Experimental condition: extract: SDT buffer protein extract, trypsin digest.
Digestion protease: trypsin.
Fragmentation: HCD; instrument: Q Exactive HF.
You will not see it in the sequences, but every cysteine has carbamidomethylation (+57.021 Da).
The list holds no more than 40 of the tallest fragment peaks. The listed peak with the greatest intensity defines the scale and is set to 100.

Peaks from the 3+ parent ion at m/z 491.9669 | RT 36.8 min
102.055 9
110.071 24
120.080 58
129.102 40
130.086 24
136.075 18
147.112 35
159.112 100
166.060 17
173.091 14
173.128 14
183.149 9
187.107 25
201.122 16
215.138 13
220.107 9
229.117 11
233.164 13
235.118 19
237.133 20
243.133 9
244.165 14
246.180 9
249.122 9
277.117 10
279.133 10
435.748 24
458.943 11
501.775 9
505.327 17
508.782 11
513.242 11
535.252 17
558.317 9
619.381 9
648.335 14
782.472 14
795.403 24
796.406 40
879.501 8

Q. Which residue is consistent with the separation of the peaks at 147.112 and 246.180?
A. A residue mass of 99.068, that of valine (V), matches the observed gap of 99.068.

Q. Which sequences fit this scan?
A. VHLDVRPANILVK, 99%

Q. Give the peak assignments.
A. 110.071 is immonium H; 129.102 is y1-H2O; 130.086 is y1-NH3; 147.112 is y1; 237.133 is b2; 246.180 is y2; 435.748 is b8-H2O^2; 458.943 is y12^3; 501.775 is b9^2; 505.327 is y9^2; 558.317 is b10^2; 619.381 is y11^2